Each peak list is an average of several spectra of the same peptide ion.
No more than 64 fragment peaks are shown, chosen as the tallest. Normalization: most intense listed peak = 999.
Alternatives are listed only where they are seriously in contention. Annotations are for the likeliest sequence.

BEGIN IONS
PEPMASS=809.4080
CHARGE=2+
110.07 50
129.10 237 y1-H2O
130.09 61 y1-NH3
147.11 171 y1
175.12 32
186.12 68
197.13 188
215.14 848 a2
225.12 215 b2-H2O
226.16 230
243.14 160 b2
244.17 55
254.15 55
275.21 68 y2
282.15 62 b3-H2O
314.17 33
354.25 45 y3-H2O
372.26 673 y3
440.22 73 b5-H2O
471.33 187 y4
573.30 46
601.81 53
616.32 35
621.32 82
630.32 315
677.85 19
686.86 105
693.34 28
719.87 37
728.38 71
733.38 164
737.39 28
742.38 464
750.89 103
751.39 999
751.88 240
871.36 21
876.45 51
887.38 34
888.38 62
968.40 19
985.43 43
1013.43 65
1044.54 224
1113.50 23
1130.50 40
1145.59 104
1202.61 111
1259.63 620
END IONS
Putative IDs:
1) ELGGTC[Carbamidomethyl]VNVGC[Carbamidomethyl]VPKK, probable
Taxon: Escherichia coli
Order not shown by the fragments: E1-L2, G3-C11

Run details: The sample under study is from Escherichia coli. Ions fragmented via HCD.